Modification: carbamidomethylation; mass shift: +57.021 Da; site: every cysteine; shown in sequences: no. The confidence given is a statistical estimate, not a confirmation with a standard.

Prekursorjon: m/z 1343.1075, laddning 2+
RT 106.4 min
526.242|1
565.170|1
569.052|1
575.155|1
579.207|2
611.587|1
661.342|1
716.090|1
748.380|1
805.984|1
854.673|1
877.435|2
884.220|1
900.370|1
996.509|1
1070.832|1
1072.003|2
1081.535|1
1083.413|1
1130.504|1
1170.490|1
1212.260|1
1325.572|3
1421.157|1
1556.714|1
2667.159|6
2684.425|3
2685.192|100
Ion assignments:
mz,ion
661.34,y6
748.38,y7
877.44,y8
1556.71,y14
2685.19,prec
ID: QSYFADGFNVDFSQTTESADTINK
Conf.: low
Precursor neutral mass: 2684.200 Da

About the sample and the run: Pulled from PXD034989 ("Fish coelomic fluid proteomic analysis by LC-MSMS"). The digest was prepared with trypsin. The experiment used timsTOF Pro as its mass spectrometer.